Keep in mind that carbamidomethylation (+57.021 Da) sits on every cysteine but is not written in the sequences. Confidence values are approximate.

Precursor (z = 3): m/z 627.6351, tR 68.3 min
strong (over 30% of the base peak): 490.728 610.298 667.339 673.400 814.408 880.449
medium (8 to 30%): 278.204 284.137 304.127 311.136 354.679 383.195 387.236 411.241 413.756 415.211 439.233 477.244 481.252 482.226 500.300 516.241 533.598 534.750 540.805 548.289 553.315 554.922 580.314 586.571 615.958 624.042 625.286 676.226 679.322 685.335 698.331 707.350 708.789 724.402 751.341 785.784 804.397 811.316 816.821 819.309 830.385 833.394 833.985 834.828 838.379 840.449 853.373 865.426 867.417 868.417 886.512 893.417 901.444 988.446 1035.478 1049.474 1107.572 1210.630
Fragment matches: 667.339: y5, 490.728: b8++, 814.408: y6, 610.298: b5, 901.444: y7, 707.350: b6, 439.233: y3, 1049.474: b9-H2O, 481.252: b4, 893.417: b7
Possible identities:
- VLHMEPWSSFDIYTR | 99%
Monoisotopic mass: 1879.8927 Da | Cleavages seen: 8 of 14 | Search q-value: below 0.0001 | Neutral mass: 1879.883 Da | Residues whose order the peaks leave open: V1-M4, D11-I12, Y13-R15

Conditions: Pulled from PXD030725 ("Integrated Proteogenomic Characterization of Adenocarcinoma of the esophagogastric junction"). The sample material stems from Homo sapiens. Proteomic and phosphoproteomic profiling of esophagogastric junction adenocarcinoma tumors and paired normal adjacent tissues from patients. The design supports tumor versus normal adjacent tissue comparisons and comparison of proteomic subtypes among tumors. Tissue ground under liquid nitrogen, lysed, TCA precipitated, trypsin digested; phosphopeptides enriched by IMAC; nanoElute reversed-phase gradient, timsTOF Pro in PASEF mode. Recorded for this sample: material: esophagogastric junction tissue. Protease used: trypsin.